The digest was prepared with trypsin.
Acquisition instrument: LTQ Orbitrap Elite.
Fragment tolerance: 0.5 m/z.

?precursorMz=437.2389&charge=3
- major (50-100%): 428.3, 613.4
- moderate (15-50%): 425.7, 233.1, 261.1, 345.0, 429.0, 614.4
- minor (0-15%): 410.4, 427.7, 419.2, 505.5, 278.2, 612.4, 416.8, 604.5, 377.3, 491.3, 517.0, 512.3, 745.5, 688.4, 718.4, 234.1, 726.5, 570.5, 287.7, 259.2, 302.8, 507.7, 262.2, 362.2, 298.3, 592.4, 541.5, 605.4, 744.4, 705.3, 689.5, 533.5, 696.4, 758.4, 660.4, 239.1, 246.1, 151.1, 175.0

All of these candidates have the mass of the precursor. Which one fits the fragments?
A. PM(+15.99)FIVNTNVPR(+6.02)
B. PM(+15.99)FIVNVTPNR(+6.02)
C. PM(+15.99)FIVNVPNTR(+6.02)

Which one? A, PM(+15.99)FIVNTNVPR(+6.02).

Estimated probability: 0.99
Explained peaks: 261.1 y(2)-NH3+ | 278.2 y(2)+ | 302.8 b(5)++ | 377.3 y(3)+ | 410.4 b(7)++ | 491.3 y(4)+ | 592.4 y(5)+ | 604.5 b(5)+ | 605.4 b(5)+ M+1 | 688.4 y(6)-H2O+ | 718.4 b(6)+